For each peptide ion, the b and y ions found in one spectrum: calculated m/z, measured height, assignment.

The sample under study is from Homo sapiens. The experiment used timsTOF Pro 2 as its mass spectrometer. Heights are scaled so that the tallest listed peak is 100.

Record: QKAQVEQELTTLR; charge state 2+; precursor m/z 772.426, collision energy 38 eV
```
(328.198 80) = b3
(490.298 100) = y4
(603.382 58) = y5
(684.367 50) = b6
(860.484 36) = y7
(941.469 30) = b8
(989.526 71) = y8
(1287.690 28) = y11
```

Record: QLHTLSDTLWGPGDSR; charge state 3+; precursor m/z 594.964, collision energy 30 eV
```
(434.199 6) = y4
(480.257 55) = b4
(531.252 42) = y5
(588.274 100) = y6
(593.341 51) = b5
(626.820 59) = b11^2
(680.373 13) = b6
(774.353 64) = y7
(795.400 66) = b7
(896.447 49) = b8
(1009.531 20) = b9
```

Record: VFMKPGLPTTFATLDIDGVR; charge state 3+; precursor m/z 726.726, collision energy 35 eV
```
(331.209 76) = y3
(446.236 38) = y4
(610.331 100) = b11^2
(674.347 86) = y6
(773.438 67) = b7
(787.431 63) = y7
(788.422 90) = y15^2
(810.429 39) = b15^2
(888.479 77) = y8
(900.996 69) = y17^2
(959.516 74) = y9
(1106.584 65) = y10
(1207.632 42) = y11
(1219.654 51) = b11
```

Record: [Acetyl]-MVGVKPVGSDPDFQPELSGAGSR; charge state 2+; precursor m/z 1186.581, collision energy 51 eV
```
(330.148 49) = b3
(557.312 100) = b5
(647.347 74) = y7
(753.433 40) = b7
(1012.513 24) = b10
(1263.596 58) = y12
(1360.649 51) = y13
```

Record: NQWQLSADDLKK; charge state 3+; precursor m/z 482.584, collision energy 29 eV
```
(243.109 75) = b2
(275.208 83) = y2
(388.292 38) = y3
(388.711 68) = y7^2
(429.188 94) = b3
(445.253 48) = y8^2
(503.319 32) = y4
(509.282 70) = y9^2
(557.247 57) = b4
(602.322 50) = y10^2
(618.346 100) = y5
(670.331 30) = b5
(689.383 20) = y6
(757.363 19) = b6
(776.415 90) = y7
(889.499 37) = y8
(1017.557 23) = y9
```